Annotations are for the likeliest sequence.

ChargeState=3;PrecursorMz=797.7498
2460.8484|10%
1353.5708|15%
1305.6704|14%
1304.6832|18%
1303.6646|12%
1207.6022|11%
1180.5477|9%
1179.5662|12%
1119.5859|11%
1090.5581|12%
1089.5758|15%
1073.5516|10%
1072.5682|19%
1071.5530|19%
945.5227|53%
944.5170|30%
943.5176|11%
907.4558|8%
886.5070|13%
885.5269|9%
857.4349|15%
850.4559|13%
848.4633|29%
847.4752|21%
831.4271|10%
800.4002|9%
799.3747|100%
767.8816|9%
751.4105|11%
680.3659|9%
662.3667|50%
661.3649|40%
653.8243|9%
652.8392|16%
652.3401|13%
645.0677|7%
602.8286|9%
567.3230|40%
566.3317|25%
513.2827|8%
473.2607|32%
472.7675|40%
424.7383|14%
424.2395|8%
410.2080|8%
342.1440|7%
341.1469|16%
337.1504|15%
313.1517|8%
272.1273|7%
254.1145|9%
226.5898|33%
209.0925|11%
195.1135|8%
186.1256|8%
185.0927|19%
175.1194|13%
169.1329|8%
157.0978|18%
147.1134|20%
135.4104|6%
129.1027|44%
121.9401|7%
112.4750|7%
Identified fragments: 147.1134 = y1 +K, 567.3230 = y5, 751.4105 = y7 +PS, 848.4633 = y8 +P, 424.7383 = y8 2+, 945.5227 = y9 +P, 473.2607 = y9 2+, 1119.5859 = y11 +SS, 1303.6646 = y13 +PS, 652.3401 = y13 2+, 680.3659 = b13 2+, 129.1027 = y1-H2O, 209.0925 = b2-H2O, 662.3667 = b6-NH3, 272.1273 = int PSS, 410.2080 = int PPSQ, 652.8392 = y13 2+ iso1
Proposed peptides:
#1 EPQKPVPPSQPSSSPPPSPPPQ[Deamidated]K	0.85
Modified residues: deamidation on Q22 | Theoretical neutral mass: 2390.2118 Da | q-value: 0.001 | Protein match: Light-harvesting complex-like protein OHP2, chloroplastic (OHP2, Q9FEC1) | Residues: 61-83 | Organism: Arabidopsis thaliana | Precursor neutral mass: 2390.228 Da

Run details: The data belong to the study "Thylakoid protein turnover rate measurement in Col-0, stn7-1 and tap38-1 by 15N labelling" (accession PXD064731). Sampled organism(s): Arabidopsis thaliana. Sample conditions: strain: Col-0; genotype: wild type; treatment: 15N metabolic labelling. Enzyme used for proteolysis: trypsin. For these measurements the instrument was Orbitrap Exploris 240 and fragmentation was done by HCD.